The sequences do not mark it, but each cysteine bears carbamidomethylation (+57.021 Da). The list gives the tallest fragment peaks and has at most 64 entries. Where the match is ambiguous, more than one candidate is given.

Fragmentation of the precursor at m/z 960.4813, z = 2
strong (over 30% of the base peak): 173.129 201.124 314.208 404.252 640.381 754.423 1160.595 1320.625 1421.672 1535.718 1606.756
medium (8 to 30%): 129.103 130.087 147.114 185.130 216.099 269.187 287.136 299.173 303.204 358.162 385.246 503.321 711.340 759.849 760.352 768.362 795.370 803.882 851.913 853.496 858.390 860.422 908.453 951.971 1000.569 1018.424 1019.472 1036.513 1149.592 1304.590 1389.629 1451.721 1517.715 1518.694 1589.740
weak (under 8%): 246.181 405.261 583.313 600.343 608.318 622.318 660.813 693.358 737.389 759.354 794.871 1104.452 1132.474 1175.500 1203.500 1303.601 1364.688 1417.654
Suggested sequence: SLIANTCCFVNHVTGVK
How sure: secure
Monoisotopic mass: 1918.9393 Da
Cleavages seen: 15 of 16
Residues the ladder does not order: S1-L2
Identified fragments:
129.103 → y1-H2O
130.087 → y1-NH3
147.114 → y1
173.129 → a2
185.130 → internal IA
201.124 → b2
216.099 → internal NT
246.181 → y2
287.136 → internal ANT
299.173 → internal IAN
303.204 → y3
314.208 → b3
385.246 → b4
404.252 → y4
503.321 → y5
583.313 → b6-NH3
600.343 → b6
640.381 → y6
660.813 → y11(2+)
711.340 → y12(2+)
754.423 → y7
759.354 → y13-H2O(2+)
759.849 → y13-NH3(2+)
760.352 → y13-NH3(2+) M+1
768.362 → y13(2+)
794.871 → y14-H2O(2+)
795.370 → y14-NH3(2+)
803.882 → y14(2+)
851.913 → y15-NH3(2+)
853.496 → y8
860.422 → y15(2+)
908.453 → y16-NH3(2+)
951.971 → precursor-NH3(2+)
1000.569 → y9
1160.595 → y10
1303.601 → y11-NH3
1320.625 → y11
1417.654 → b12
1421.672 → y12
1517.715 → y13-H2O
1518.694 → y13-NH3
1535.718 → y13
1589.740 → y14-NH3
1606.756 → y14

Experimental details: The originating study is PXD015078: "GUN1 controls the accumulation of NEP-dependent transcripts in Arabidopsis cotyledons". Organism(s): Arabidopsis thaliana. Conditions of this sample: strain: Col-0; genotype: wild type; material: seedlings (cotyledons); treatment: none (no lincomycin); time: 6 days after sowing; extract: soluble protein fraction. Enzymatic digestion was performed using trypsin. Acquired on Q Exactive.